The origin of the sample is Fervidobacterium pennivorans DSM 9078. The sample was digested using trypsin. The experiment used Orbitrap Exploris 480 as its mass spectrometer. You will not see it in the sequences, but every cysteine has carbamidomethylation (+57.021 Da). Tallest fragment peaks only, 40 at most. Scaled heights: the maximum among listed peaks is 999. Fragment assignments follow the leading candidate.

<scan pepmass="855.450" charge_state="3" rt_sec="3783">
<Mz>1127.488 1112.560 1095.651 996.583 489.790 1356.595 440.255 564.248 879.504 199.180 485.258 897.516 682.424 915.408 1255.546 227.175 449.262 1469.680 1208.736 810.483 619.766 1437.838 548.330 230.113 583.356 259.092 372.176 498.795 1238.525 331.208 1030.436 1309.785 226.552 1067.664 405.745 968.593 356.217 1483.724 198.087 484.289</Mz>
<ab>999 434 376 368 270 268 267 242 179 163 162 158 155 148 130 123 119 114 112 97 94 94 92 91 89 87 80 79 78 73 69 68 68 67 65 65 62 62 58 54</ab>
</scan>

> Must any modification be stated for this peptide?
No.

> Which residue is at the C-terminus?
That is arginine (R).

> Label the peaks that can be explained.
{"1127.488": "y10", "1095.651": "b10", "996.583": "b9", "489.790": "b9-H2O 2+", "1356.595": "y12", "440.255": "b8-H2O 2+", "564.248": "y10 2+", "879.504": "b8-H2O", "897.516": "b8", "682.424": "b6", "915.408": "y8", "1255.546": "y11", "449.262": "b8 2+", "1469.680": "y13", "1208.736": "b11", "810.483": "b7", "619.766": "y11-NH3 2+", "1437.838": "b13", "548.330": "b10 2+", "230.113": "internal TQ", "583.356": "b5", "498.795": "b9 2+", "1238.525": "y11-NH3", "331.208": "y3", "1030.436": "y9", "1309.785": "b12", "405.745": "b7 2+", "968.593": "a9", "484.289": "b4"}

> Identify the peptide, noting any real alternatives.
RLVDVVQSVVITQPDCGTHEGVR [almost certain, 99%]

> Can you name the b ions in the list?
b4, b5, b6, b7, b8, b9, b10, b11, b12 and b13.

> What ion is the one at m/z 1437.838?
What appears at m/z 1437.838 is b13, namely the first 13 residues (RLVDVVQSVVITQ), charge 1+.

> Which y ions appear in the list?
y3, y8, y9, y10, y11, y12 and y13.

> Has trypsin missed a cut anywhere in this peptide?
Missed cleavage count: 1; located after R1.